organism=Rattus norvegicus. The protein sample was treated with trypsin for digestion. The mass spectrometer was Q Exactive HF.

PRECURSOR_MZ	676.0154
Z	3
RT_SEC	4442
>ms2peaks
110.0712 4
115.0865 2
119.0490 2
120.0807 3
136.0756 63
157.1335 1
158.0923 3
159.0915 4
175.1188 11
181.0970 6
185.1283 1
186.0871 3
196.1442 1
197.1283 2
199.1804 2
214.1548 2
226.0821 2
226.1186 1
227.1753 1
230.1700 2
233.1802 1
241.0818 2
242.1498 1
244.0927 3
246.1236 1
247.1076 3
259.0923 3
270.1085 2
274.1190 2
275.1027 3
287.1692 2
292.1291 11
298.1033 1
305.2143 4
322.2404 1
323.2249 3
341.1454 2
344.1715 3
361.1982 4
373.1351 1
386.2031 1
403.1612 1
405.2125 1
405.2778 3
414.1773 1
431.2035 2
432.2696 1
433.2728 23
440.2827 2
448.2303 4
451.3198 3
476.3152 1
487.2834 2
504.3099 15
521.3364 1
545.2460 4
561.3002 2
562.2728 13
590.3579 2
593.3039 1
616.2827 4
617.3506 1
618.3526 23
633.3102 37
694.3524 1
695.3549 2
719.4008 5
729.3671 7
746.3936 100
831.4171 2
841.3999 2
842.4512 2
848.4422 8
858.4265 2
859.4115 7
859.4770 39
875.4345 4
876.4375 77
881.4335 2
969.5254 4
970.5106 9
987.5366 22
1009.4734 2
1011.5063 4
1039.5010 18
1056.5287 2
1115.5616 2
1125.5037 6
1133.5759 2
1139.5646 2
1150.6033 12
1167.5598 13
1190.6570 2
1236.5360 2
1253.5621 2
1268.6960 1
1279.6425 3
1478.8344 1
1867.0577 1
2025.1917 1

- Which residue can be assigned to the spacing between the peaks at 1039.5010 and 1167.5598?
  The match is glutamine (Q): gap 128.0588, residue mass 128.0586.

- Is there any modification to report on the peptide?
  Affirmative: a TMTpro tag on the N-terminus.

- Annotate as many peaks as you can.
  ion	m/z
y1 +R	175.1188
y2 +W	361.1982
y3 +S	448.2303
y4 +N	562.2728
y5 +A	633.3102
y6 +L	746.3936
y7 +I	859.4770
y8 +Q	987.5366
y9 +Y	1150.6033
y10 +E	1279.6425
b1 +(+304.21)-Q	433.2728
b2 +A	504.3099
b3 +N	618.3526
b5 +EE	876.4375
b6 +Y	1039.5010
b7 +Q	1167.5598
y1-NH3	158.0923
y2-NH3	344.1715
y3-NH3	431.2035
y4-NH3	545.2460
y5-NH3	616.2827
y6-NH3	729.3671
y7-NH3	842.4512
y8-H2O	969.5254
y8-NH3	970.5106
y9-NH3	1133.5759
b2-NH3	487.2834
b5-H2O	858.4265
b5-NH3	859.4115
a1	405.2778
a2	476.3152
a3	590.3579
a5	848.4422
a6	1011.5063
a7	1139.5646
internal-LA-CO	157.1335
internal-LA	185.1283
internal-AN	186.0871
internal-IL-CO	199.1804
internal-QI-CO	214.1548
internal-NE-H2O	226.0821
internal-IL	227.1753
internal-EE-H2O	241.0818
internal-QI	242.1498
internal-NE	244.0927
internal-SW-CO	246.1236
internal-EE	259.0923
internal-SW	274.1190
internal-YQ	292.1291
internal-NEE	373.1351
internal-LANS	386.2031
internal-YQI	405.2125
imm. Y	136.0756
imm. W	159.0915
tag ion	305.2143

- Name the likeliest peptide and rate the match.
  (+304.21)-QANEEYQILANSWR (confidence 99%)

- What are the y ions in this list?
  y1, y2, y3, y4, y5, y6, y7, y8, y9 and y10.

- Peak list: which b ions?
  b1, b2, b3, b5, b6 and b7.